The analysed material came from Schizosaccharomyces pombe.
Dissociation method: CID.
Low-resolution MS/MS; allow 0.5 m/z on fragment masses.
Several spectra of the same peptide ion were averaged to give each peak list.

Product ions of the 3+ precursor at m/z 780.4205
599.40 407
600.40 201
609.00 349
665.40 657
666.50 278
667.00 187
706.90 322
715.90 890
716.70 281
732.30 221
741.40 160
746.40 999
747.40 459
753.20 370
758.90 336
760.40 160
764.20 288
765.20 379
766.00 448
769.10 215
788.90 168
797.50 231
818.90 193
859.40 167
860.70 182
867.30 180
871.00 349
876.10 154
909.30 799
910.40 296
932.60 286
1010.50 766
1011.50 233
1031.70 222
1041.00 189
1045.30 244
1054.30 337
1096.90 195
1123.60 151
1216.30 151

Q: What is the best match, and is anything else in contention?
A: MTDQINRPIFLTYFPLEIK, high

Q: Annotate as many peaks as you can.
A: 746.40 -> y6; 715.90 -> b12^2+; 909.30 -> y7; 1010.50 -> y8; 665.40 -> b11^2+; 747.40 -> y6 M+1; 599.40 -> y5; 609.00 -> b10^2+; 871.00 -> b14^2+; 1054.30 -> y17^2+; 910.40 -> y7 M+1; 932.60 -> y15^2+; 1011.50 -> y8 M+1; 797.50 -> b13^2+; 1031.70 -> b17-H2O^2+; 600.40 -> y5 M+1; 1096.90 -> b18^2+; 818.90 -> y13^2+; 1041.00 -> b17^2+; 859.40 -> b7; 741.40 -> y12^2+; 876.10 -> y14^2+; 1123.60 -> y9

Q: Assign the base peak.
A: m/z 746.40 is y6: the last 6 residues (FPLEIK), charge 1+.

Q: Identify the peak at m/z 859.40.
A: That's b7 at m/z 859.40, in other words the first 7 residues (MTDQINR), charge 1+.

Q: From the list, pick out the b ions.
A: b7, b10, b11, b12, b13, b14, b17 and b18.

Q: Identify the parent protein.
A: Probable asparagine--tRNA ligase, cytoplasmic (nrs1, O94567), residues 447 to 465.